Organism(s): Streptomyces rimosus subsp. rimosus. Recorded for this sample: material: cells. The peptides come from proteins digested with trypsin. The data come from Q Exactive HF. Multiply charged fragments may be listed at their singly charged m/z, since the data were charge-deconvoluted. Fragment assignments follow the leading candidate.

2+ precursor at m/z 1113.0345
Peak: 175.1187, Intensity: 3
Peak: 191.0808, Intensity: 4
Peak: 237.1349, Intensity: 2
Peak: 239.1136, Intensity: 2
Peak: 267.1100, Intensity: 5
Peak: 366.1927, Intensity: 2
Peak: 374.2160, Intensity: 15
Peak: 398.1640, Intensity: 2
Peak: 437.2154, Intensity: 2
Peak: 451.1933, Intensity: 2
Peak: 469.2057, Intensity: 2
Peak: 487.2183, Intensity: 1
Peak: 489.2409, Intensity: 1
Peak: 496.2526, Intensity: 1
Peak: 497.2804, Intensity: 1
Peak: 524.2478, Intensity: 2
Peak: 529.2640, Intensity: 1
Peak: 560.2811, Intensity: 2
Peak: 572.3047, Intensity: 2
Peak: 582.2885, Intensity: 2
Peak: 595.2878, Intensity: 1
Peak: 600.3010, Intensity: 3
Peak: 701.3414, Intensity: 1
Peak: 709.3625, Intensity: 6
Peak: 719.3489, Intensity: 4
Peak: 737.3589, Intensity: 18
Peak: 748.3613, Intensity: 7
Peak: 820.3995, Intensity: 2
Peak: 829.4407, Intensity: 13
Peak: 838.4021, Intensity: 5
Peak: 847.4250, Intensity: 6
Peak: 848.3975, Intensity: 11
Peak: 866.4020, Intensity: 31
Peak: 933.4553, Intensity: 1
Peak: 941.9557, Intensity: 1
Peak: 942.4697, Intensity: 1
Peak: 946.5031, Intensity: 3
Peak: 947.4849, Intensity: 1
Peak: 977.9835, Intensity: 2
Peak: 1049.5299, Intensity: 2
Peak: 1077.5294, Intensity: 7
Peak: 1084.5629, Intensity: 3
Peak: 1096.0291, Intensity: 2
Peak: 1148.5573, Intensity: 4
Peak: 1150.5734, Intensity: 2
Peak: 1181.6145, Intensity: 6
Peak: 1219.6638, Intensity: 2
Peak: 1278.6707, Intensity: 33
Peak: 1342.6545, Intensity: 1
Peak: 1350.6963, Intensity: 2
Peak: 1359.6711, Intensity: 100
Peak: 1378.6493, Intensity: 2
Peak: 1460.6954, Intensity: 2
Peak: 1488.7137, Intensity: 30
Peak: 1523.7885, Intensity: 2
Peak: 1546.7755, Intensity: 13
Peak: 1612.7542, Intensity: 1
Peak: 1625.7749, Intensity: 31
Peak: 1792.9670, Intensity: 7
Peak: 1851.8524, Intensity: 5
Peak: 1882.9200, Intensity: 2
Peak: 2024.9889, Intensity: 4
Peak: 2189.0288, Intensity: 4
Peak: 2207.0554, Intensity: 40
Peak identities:
175.1187 → y1 +R
374.2160 → y4 +AAG
489.2409 → y5 +D
560.2811 → y6 +A
748.3613 → y8 +ST
847.4250 → y9 +V
946.5031 → y10 +V
1077.5294 → y11 +M
1148.5573 → y12 +A
1359.6711 → y14 +PN
1488.7137 → y15 +E
1625.7749 → y16 +H
1882.9200 → y19 +SGL
941.9557 → y19++
2024.9889 → y21 +AA
487.2183 → b6
600.3010 → b7 +L
737.3589 → b8 +H
866.4020 → b9 +E
1378.6493 → b14
1851.8524 → b19
1342.6545 → y14-NH3
933.4553 → y19-NH3++
469.2057 → b6-H2O
582.2885 → b7-H2O
719.3489 → b8-H2O
848.3975 → b9-H2O
1460.6954 → b15-NH3
572.3047 → a7
709.3625 → a8
838.4021 → a9
239.1136 → internal HE-CO
267.1100 → internal HE
437.2154 → internal GLHE
Proposed peptide: EAAASGLHEPNAMVVSTADAAGR
Confidence: 99%
PTMs: none | Formula: C91H149N29O34S | Monoisotopic mass: 2224.0542 Da | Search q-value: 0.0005 | Precursor neutral mass: 2224.054 Da | Residues the ladder does not order: E1-A2, S5-G6, P10-N11, S16-T17, A20-G22